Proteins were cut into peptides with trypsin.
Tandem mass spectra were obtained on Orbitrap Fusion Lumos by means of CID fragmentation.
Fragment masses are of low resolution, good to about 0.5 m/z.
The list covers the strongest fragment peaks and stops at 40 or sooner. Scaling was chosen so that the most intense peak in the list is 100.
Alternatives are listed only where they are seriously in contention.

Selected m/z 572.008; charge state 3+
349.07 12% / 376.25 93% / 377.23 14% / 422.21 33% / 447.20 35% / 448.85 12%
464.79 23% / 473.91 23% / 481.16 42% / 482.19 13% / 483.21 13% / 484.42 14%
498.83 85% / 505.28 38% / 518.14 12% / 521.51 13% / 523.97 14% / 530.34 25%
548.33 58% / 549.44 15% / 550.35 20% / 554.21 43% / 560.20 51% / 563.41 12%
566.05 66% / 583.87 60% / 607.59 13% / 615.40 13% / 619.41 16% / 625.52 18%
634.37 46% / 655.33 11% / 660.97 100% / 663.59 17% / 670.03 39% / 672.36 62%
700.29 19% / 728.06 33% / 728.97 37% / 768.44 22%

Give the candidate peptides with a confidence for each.
1. IQQLTALGAAQATAK[TMT6plex] | 0.99

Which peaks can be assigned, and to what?
376.25: y1 | 377.23: y1 isotope | 447.20: y2 | 448.85: b9++ | 473.91: y8++ | 484.42: b10++ | 530.34: y9++ or y3-H2O | 548.33: y3 | 549.44: y3 isotope | 583.87: b12++ | 619.41: y4 | 625.52: b13-H2O++ | 634.37: b13++ | 655.33: b6 | 660.97: b14-H2O++ | 670.03: b14++ | 768.44: b7

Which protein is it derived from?
Prefoldin subunit 5 (PFDN5, Q99471), residues 139 to 153.

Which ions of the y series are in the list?
y1, y2, y3, y4 and y8.